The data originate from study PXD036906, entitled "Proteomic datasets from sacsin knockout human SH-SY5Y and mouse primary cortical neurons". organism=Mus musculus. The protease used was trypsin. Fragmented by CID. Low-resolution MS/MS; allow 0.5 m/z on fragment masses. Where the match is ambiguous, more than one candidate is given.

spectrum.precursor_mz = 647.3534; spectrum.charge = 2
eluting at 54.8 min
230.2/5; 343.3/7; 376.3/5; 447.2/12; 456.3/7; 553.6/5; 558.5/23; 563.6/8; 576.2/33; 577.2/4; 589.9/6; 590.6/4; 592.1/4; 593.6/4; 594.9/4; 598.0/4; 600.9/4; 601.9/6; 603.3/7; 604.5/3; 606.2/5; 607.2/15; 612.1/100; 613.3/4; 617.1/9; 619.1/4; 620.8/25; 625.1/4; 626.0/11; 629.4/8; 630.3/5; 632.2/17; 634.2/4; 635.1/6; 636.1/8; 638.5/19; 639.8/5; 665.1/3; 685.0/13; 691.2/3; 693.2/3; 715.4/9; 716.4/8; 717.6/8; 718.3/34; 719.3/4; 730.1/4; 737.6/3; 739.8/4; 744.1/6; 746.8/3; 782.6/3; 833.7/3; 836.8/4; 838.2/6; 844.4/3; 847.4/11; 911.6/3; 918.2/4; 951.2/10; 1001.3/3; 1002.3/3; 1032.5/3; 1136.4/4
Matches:
#1 [TMT6plex]-ILFDEANSR - 0.99
Mods: a TMT 6/10/11-plex tag on the N-terminus | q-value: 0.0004 | From protein: Sentrin-specific protease 6 (Senp6, Q6P7W0) | Position in protein: 603-611 | Neutral mass: 1292.692 Da
Fragment ions:
230.2/5 "?"; 343.3/7 "b1"; 376.3/5 "y3"; 447.2/12 "y4"; 456.3/7 "b2"; 553.6/5 "?"; 558.5/23 "?"; 563.6/8 "?"; 576.2/33 "y5"; 577.2/4 "y5 isotope"; 589.9/6 "?"; 590.6/4 "?"; 592.1/4 "?"; 593.6/4 "?"; 594.9/4 "?"; 598.0/4 "?"; 600.9/4 "?"; 601.9/6 "?"; 603.3/7 "b3"; 604.5/3 "b3 isotope"; 606.2/5 "?"; 607.2/15 "?"; 612.1/100 "?"; 613.3/4 "?"; 617.1/9 "?"; 619.1/4 "?"; 620.8/25 "?"; 625.1/4 "?"; 626.0/11 "?"; 629.4/8 "?"; 630.3/5 "?"; 632.2/17 "?"; 634.2/4 "?"; 635.1/6 "?"; 636.1/8 "?"; 638.5/19 "p-H2O++"; 639.8/5 "?"; 665.1/3 "?"; 685.0/13 "?"; 691.2/3 "y6"; 693.2/3 "?"; 715.4/9 "?"; 716.4/8 "?"; 717.6/8 "?"; 718.3/34 "b4"; 719.3/4 "b4 isotope"; 730.1/4 "?"; 737.6/3 "?"; 739.8/4 "?"; 744.1/6 "?"; 746.8/3 "?"; 782.6/3 "?"; 833.7/3 "?"; 836.8/4 "?"; 838.2/6 "?"; 844.4/3 "?"; 847.4/11 "b5"; 911.6/3 "?"; 918.2/4 "?"; 951.2/10 "y8"; 1001.3/3 "?"; 1002.3/3 "?"; 1032.5/3 "b7"; 1136.4/4 "?"